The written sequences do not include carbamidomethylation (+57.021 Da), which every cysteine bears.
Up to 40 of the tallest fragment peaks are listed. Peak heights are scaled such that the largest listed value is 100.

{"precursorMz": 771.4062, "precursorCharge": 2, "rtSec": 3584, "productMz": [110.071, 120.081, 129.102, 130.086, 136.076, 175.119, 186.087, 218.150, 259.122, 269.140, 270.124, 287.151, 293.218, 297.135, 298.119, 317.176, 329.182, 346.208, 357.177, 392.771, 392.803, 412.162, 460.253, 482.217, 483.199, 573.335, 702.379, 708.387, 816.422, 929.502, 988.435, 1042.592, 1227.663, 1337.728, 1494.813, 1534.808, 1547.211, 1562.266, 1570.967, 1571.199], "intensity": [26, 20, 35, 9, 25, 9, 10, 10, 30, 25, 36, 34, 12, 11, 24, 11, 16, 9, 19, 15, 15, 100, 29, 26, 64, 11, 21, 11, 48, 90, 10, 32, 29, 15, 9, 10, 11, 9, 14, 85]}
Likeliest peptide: QWNALLNEINQAK
How sure: 0.99
Could also be: none
Modified residues: none; Molecular formula: C68H108N20O21; Matched intensity: 62%; Backbone bonds with an ion: 9 of 12; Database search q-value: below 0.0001; From protein: Neuroendocrine protein 7B2 (A0A3Q0KHK1); Position in protein: 84-96; Residues the ladder does not order: Q1-W2, N3-A4, A12-K13
Assignments: y1-18 129.10; y1-17 130.09; internal-NA 186.09; y2 218.15; a2 287.15; b2-18 297.14; b2-17 298.12; y3-17 329.18; y3 346.21; internal-LNE 357.18; b3-17 412.16; y4 460.25; b4-18 482.22; b4-17 483.20; y5 573.34; y6 702.38; b6-18 708.39; y7 816.42; y8 929.50; y9 1042.59; y11 1227.66

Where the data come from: Taxon: Schistosoma mansoni. Conditions of this sample: material: esophageal fragment; time: adult, 45 days after mouse infection. Peptides were produced with trypsin as the protease.